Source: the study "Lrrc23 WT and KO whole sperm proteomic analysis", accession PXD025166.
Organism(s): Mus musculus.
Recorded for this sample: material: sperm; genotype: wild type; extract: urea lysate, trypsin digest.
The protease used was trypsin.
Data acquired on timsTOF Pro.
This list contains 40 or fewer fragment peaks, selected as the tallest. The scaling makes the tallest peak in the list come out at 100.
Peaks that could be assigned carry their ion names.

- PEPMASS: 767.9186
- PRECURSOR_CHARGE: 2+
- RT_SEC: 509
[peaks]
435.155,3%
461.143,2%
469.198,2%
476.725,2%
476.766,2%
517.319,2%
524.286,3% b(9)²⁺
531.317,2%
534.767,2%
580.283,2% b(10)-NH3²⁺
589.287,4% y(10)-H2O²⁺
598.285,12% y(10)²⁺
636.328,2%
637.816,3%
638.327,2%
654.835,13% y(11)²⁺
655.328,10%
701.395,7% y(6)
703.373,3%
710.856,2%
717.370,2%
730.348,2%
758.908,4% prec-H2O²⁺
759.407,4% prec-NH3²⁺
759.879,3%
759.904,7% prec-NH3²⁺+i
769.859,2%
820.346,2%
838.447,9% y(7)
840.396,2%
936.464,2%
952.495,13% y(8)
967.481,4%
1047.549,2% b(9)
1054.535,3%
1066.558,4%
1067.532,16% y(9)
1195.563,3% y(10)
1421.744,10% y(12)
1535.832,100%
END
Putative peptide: LLLQDNHNVEALR [99%]
Modifications: none
Formula: C66H111N21O21
Monoisotopic mass: 1533.8263 Da
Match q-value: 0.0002
Protein: Tetratricopeptide repeat protein 21B (Ttc21b, Q0HA38)
Precursor neutral mass: 1533.823 Da
Order not shown by the fragments: N8-V9, E10-R13